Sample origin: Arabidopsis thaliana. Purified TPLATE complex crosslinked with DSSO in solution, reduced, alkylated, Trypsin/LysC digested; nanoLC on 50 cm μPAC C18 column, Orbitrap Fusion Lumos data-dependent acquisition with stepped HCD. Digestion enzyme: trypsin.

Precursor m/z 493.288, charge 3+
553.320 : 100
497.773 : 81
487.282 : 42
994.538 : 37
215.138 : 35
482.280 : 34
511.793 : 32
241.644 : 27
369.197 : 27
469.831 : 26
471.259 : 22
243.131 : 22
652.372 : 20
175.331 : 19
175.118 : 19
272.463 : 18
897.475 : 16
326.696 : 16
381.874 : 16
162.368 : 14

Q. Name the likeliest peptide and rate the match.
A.
* ELLKPSASVALH(+57.02)R [90%]

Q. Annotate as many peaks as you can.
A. 175.118 y1, 369.197 y2, 482.280 y3, 241.644 y3++, 553.320 y4, 326.696 y5++, 994.538 y9, 497.773 y9++, 243.131 b2, 652.372 b12++, 215.138 a2, 487.282 parent-H2O+++

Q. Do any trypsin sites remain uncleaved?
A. No site was missed.

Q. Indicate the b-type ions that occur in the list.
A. b2 and b12.

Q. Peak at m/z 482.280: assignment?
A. Peak at m/z 482.280, assigned y3: the last 3 residues (LHR), charge 1+.